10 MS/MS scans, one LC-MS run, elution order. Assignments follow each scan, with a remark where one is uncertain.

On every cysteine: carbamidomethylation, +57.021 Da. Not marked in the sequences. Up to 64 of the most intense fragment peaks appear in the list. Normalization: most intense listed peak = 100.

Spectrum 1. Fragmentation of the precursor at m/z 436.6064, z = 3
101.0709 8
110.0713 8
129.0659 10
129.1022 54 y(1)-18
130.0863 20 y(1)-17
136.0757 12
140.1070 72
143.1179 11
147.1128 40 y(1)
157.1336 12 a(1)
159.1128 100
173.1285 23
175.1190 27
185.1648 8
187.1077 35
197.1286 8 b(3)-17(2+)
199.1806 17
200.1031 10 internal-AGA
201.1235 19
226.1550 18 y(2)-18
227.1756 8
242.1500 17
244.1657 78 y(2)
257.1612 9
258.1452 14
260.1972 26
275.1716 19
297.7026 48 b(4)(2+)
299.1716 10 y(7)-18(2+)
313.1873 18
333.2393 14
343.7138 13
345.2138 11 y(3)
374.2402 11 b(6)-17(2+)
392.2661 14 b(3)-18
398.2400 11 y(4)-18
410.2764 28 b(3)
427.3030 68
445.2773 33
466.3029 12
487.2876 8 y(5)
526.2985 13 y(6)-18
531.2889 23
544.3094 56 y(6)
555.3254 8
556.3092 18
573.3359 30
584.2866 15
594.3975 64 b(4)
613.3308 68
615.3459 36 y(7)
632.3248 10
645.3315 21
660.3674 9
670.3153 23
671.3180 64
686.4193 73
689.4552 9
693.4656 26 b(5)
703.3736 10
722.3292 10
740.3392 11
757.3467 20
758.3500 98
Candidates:
1. K[+56.0262]PKK[+56.0262]VAGAATPK - fair
2. KPK[+56.0262]K[+56.0262]VAGAATPK - speculative
Same sequence; the site is what is uncertain.

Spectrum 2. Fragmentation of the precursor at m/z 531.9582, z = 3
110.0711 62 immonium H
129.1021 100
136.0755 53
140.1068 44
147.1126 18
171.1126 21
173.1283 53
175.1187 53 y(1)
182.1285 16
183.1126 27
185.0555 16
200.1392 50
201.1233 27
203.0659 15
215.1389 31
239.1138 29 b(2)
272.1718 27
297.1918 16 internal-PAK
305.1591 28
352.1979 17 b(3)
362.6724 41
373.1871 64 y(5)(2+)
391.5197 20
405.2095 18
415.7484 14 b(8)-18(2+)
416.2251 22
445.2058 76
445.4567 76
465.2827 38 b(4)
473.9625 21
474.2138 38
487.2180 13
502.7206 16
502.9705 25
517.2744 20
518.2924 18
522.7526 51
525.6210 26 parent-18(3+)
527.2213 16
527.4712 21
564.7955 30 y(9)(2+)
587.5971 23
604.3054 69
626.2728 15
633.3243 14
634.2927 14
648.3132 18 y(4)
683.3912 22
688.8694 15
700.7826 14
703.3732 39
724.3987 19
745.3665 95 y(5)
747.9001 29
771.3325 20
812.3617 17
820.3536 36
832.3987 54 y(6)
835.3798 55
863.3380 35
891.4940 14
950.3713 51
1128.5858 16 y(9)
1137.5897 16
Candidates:
1. HTIIPAKSPEK[+56.0262]CR at M+1 - good

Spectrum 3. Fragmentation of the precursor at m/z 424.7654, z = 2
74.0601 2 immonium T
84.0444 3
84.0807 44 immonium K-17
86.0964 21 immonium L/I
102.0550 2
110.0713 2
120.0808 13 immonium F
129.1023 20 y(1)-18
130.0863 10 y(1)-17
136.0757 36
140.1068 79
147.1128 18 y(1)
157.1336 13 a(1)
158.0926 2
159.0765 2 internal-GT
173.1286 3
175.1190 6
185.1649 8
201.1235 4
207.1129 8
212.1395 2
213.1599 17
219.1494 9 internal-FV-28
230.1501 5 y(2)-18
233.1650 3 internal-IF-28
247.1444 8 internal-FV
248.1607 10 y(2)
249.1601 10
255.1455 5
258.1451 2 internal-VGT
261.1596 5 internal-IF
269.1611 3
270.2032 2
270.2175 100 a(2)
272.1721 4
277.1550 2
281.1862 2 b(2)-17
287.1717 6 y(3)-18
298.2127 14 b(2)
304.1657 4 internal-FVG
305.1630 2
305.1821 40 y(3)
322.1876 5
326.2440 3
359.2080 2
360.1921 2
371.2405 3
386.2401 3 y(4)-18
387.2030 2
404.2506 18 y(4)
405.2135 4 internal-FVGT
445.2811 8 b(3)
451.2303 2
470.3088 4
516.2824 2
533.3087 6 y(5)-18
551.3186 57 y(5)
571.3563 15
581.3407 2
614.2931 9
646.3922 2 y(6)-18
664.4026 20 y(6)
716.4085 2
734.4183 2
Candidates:
1. K[+56.0262]IFVGTK - good

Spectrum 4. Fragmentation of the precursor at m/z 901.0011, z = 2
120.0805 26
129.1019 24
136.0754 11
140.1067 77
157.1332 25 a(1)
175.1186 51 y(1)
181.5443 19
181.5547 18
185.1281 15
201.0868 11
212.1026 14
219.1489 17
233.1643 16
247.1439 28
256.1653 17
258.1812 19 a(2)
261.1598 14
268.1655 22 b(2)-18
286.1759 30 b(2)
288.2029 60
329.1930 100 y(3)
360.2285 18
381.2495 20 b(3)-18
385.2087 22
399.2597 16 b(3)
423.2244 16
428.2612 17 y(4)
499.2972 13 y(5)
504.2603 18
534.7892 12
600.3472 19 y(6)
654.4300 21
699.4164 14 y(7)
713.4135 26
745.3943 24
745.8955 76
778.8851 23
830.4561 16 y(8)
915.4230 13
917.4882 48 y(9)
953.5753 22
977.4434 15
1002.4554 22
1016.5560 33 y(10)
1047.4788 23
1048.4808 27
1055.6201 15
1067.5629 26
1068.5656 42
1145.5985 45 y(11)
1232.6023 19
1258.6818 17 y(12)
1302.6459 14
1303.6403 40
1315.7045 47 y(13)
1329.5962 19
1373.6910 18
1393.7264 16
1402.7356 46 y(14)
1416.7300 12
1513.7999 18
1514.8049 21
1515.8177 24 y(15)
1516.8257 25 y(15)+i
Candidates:
1. K[+56.0262]TLSGLEVSMVTAVPGR - fair
2. [+56.0262]-KTLSGLEVSMVTAVPGR - speculative
Same sequence; the site is what is uncertain.

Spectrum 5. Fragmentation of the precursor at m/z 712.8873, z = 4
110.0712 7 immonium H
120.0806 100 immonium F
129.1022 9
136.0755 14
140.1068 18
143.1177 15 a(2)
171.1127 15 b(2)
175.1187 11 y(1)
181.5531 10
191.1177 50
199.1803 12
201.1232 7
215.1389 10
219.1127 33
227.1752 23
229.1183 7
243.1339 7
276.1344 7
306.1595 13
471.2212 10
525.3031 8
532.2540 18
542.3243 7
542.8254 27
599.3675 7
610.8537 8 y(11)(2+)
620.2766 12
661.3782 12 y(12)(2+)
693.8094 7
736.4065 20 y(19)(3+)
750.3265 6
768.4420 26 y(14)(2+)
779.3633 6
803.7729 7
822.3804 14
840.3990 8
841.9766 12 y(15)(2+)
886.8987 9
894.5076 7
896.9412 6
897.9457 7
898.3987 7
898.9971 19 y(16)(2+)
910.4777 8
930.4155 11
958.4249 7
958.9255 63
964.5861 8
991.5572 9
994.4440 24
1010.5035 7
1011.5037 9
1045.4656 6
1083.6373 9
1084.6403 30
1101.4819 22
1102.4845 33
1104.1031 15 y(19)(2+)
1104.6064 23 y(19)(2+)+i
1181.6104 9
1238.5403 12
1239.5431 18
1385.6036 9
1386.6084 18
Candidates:
1. AVLGANDPEK[+56.0262]NFLTTAIRPHGIFGPR at M+1 - tentative

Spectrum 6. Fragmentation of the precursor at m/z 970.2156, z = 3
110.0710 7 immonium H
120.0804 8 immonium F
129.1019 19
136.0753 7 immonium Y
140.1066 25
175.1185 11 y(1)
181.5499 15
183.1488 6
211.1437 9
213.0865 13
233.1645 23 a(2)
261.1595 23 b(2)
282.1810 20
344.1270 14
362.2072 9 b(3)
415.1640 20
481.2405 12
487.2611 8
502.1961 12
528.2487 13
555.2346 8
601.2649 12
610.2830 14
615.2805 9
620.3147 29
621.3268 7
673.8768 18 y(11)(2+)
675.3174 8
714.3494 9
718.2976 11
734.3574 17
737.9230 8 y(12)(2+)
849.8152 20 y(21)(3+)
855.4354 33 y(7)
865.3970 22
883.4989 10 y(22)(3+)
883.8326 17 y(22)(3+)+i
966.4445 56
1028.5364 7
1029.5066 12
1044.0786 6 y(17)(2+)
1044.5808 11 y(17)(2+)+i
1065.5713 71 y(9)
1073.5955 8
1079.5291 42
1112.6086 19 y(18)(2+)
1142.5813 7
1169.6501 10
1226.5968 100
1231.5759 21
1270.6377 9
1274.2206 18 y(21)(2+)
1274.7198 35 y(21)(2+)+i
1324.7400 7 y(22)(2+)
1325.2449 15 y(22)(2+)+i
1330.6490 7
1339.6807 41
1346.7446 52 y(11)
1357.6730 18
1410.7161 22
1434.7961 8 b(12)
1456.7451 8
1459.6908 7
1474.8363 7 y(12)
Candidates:
1. IFTPLLHQIELEKPK[+56.0262]PIPYIYGSR - tentative

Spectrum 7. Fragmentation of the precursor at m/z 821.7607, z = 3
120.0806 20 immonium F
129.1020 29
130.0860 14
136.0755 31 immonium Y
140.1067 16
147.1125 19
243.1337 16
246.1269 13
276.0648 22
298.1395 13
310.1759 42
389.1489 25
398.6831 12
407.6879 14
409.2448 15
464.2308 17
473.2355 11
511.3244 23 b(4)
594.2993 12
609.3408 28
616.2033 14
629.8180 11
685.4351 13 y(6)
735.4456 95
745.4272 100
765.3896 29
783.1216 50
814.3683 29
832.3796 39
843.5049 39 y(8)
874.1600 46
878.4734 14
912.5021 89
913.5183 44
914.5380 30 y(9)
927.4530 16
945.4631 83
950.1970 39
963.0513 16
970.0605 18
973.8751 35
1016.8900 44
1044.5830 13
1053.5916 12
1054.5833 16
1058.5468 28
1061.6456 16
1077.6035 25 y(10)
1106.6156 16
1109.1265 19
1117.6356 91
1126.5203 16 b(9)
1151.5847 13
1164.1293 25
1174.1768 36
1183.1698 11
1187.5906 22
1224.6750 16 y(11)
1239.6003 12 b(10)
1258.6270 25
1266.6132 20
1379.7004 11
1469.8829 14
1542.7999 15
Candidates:
1. K[+56.0262]VQVPNCDEIFYAGTGNLLLR - speculative

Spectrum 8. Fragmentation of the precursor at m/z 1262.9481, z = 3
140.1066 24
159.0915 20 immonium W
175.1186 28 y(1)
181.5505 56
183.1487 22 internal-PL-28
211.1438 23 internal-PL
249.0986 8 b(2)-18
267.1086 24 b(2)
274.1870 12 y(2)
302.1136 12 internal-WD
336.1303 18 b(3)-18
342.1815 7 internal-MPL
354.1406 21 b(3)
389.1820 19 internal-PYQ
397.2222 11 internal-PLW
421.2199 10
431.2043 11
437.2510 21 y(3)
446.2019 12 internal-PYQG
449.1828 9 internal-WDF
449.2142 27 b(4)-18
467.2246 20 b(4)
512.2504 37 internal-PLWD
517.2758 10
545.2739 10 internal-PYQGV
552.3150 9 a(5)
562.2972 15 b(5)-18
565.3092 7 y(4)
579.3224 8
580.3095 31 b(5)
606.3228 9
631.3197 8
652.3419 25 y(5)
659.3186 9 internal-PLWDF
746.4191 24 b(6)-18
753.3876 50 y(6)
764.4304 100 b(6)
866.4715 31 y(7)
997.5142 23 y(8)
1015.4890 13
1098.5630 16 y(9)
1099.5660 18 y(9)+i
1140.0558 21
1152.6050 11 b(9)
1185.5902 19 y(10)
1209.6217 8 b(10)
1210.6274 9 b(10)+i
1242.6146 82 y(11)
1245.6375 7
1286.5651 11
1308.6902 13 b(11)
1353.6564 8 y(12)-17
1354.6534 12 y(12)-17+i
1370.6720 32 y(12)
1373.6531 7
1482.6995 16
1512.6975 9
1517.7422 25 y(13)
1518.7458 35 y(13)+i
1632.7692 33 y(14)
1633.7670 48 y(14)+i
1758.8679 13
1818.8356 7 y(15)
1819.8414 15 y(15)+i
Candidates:
1. EHSLIK[+56.0262]PYQGVGSSSMPLWDFQGSTMLTSQYVR at M+1 - good

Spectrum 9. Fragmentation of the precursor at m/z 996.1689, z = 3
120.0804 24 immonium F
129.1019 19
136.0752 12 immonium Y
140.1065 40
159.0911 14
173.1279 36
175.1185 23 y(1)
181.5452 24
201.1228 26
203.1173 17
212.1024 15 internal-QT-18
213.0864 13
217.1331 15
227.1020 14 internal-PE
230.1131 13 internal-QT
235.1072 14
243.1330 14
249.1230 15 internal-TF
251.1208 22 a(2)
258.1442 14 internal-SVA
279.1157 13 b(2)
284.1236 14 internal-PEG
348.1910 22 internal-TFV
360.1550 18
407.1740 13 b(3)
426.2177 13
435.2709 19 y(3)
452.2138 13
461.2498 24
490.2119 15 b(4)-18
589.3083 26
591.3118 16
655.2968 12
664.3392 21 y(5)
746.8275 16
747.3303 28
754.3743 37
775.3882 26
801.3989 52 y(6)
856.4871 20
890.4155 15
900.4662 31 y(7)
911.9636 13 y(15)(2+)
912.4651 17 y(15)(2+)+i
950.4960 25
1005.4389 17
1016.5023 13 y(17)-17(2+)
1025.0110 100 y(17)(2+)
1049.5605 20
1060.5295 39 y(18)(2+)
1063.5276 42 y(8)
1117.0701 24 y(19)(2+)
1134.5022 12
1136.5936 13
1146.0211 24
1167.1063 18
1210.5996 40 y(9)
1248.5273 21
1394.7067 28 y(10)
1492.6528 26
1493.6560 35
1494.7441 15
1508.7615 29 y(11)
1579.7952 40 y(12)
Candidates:
1. FMQTFVLAPEGSVANK[+56.0262]FYVHNDIFR - good

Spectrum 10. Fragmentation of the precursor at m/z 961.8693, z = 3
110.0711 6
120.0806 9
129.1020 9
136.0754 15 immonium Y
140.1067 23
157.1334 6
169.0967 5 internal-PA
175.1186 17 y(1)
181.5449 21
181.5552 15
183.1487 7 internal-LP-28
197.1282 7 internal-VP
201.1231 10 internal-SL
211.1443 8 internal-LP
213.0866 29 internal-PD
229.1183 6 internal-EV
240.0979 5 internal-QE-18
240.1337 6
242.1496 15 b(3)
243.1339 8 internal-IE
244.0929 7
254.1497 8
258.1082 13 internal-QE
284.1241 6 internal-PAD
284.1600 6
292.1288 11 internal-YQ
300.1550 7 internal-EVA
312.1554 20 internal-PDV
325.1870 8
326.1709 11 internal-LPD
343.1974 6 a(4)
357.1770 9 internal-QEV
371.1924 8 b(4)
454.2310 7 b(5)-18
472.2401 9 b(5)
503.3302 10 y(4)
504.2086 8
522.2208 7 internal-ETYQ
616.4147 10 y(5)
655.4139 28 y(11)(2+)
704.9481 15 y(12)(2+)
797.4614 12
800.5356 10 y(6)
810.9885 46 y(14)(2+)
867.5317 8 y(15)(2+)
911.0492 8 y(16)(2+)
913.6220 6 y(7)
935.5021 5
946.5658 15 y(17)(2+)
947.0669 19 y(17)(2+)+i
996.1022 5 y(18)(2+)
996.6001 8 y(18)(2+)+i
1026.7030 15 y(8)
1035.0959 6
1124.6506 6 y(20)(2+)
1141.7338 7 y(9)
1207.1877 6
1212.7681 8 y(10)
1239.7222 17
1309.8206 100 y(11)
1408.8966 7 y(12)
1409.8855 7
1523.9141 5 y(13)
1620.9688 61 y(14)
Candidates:
1. GAIETYQEVASLPDVPADLLK[+56.0262]LSLKR at M+1 - good

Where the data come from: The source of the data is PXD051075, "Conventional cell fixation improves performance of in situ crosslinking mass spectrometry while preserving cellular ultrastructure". The study covers Escherichia coli and Homo sapiens. Experimental condition: strain: A549; material: cells; treatment: 4% formaldehyde fixation; dose: 1 mM labeling reagent; time: 30 min labeling; medium: Ham's F-12K with 10% FBS. Digestion of the proteins employed trypsin. MS/MS on Orbitrap Eclipse, fragmentation by HCD.